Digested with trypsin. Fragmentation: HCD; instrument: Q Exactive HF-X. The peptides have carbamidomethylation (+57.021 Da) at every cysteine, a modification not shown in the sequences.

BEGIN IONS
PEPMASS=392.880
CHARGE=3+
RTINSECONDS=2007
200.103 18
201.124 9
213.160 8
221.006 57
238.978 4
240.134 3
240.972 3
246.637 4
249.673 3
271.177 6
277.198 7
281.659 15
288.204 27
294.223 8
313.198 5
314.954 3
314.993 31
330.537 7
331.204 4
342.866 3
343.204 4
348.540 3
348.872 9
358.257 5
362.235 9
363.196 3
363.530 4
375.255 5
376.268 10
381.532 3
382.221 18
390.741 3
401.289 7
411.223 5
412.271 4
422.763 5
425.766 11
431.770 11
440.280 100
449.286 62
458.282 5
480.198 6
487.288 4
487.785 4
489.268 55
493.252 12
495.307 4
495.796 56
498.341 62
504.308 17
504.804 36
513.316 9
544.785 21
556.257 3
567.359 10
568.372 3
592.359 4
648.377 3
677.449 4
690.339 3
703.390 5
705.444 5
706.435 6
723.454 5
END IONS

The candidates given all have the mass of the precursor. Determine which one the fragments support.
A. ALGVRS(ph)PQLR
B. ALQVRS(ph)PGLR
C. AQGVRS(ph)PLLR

Option C, AQGVRS(ph)PLLR. Matched b and y fragment ions: 2 for A, 1 for B and 7 for C.

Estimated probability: 0.99
Interpreted peaks: 288.204 [y2] | 401.289 [y3] | 498.341 [y4] | 249.673 [y4 2+] | 411.223 [y6 2+] | 489.268 [y8 2+] | 200.103 [b2] | 271.177 [y2-NH3] | 567.359 [y5-H3PO4] | 362.235 [y6-H3PO4 2+] | 440.280 [y8-H3PO4 2+] | 504.308 [y9-H3PO4 2+] | 544.785 [y9-NH3 2+] | 493.252 [b9-NH3 2+] | 313.198 [internal GVR] | 480.198 [internal GVRS(ph)]